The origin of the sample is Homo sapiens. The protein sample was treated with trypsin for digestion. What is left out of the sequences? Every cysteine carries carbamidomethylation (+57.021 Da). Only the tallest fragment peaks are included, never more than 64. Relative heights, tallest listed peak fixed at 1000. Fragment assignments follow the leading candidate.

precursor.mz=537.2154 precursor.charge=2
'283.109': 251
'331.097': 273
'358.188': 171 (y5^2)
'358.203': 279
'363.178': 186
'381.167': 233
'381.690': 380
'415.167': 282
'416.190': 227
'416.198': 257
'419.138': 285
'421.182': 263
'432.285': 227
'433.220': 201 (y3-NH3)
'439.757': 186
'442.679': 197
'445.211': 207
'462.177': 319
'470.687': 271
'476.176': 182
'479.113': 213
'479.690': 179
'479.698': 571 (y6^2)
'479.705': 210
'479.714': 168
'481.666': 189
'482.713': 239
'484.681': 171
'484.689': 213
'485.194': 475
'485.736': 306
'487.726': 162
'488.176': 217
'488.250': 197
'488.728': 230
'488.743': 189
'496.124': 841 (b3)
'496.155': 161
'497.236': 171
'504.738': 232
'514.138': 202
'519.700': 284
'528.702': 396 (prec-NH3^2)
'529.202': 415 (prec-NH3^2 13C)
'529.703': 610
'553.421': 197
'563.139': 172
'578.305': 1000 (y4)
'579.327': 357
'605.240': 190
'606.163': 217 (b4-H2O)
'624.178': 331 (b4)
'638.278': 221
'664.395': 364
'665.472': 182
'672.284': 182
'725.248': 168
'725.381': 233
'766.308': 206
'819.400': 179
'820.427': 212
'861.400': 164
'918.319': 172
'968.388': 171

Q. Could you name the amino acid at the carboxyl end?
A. Residue: arginine (R).

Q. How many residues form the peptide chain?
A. 7 residues long.

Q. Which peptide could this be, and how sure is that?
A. DY[Phospho]HQQFR, high

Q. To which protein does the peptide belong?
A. Conserved oligomeric Golgi complex subunit 4 (COG4, Q9H9E3), residues 326 to 332; the same sequence is also encoded elsewhere (other genes: 1).

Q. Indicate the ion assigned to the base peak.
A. The ion at m/z 578.305 is y4, corresponding to the last 4 residues (QQFR), charge 1+.